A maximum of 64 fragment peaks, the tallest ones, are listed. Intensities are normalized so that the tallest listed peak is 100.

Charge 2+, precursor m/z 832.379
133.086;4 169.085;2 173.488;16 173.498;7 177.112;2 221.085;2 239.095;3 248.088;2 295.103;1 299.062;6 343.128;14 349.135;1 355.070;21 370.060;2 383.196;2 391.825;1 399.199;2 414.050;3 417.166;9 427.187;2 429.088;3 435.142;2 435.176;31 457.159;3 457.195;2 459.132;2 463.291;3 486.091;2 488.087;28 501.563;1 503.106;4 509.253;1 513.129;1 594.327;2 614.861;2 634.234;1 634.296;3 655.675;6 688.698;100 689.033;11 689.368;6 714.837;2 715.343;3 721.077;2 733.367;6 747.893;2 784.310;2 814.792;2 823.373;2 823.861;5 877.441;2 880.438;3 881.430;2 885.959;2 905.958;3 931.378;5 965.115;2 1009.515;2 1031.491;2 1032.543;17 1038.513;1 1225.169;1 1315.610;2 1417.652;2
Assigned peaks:
mz,ion
248.09,y2 +ND
349.14,y3 +T
784.31,y7
931.38,y8 +F
634.30,b5
733.37,b6 +V
880.44,b7 +F
1038.51,b9 +GT
1315.61,b11 +NY
823.37,prec-18^2+
823.86,prec-17^2+
Peptide matches: {"GKDFWVFGTNYTND": "high"}
Calculated monoisotopic mass: 1662.7314 Da; Explained intensity: 8%; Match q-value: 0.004; Specificity: one end was not made by the enzyme; Order not fixed by the main ion series: G1-W5, G8-T9, N10-Y11, N13-D14

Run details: Digestion protease: trypsin. The measurements used Orbitrap Fusion as the mass spectrometer and HCD for fragmentation.